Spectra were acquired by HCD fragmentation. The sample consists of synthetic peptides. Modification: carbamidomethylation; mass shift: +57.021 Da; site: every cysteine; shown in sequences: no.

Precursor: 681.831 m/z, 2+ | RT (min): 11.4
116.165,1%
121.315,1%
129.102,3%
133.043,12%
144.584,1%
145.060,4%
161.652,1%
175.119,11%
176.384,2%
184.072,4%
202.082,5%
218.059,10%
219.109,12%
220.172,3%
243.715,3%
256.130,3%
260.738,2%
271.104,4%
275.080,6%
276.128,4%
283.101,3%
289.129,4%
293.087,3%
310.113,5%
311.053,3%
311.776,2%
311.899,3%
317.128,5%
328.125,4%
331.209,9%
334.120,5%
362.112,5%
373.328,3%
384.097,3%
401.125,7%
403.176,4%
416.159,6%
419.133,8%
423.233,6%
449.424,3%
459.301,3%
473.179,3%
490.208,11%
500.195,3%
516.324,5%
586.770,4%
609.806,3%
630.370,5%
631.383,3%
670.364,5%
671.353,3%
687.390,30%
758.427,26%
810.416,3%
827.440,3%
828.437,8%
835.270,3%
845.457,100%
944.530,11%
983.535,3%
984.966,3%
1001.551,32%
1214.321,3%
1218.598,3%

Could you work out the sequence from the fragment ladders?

The precursor, m/z 681.831 with charge state 2+, has neutral mass 1361.647 Da.

y ions: C-terminus first, starting mass water plus a proton (19.018):
y1 175.119: +156.101 = R
y ion 331.209: +156.090 = a gap that fits R, or G + V (order open)
y ion 459.301: +128.092 = K
y ion 516.324: +57.023 = G
y ion 630.370: +114.046 = N
y ion 687.390: +57.020 = G
y ion 758.427: +71.037 = A
y ion 845.457: +87.030 = S
y ion 944.530: +99.073 = V
y ion 1001.551: +57.021 = G
y ion 1218.598: +217.047 = a gap that fits C(+57.02) + G (order open)
From the last y ion to the whole peptide (MH+): 144.06 = a gap that fits G + S (order open)

b ladder, starting at 1.007 for a proton, read from the N-terminus:
b2 145.060: +144.053 = a gap that fits G + S (order open)
b3 202.082: +57.022 = G
b4 362.112: +160.030 = C(+57.02)
b5 419.133: +57.021 = G

Sequence with mass gaps: <gap 144.053>GCGVSAGNGK<gap 156.090>R.

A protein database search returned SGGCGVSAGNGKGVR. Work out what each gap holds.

- SG: calculated 144.053, observed 144.053
- GV: calculated 156.090, observed 156.090
Whole peptide: calculated 1361.647 Da, measured 1361.647.

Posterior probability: 0.99
Fragment ions: imm(C(cam)) = 133.043; b2 = 145.060; y1 = 175.119; b3-H2O = 184.072; b3 = 202.082; int GC = 218.059; int GGC = 275.080; int CGV = 317.128; y3 = 331.209; a4 = 334.120; b4 = 362.112; b5-H2O = 401.125; b5 = 419.133; y9(2+) = 423.233; y4 = 459.301; b6-H2O = 500.195; y5 = 516.324; y13(2+) = 609.806; y6 = 630.370; y7-NH3 = 670.364; y7 = 687.390; y8 = 758.427; y9-H2O = 827.440; y9-NH3 = 828.437; y9 = 845.457; y10 = 944.530; y11-H2O = 983.535; y11 = 1001.551; y13 = 1218.598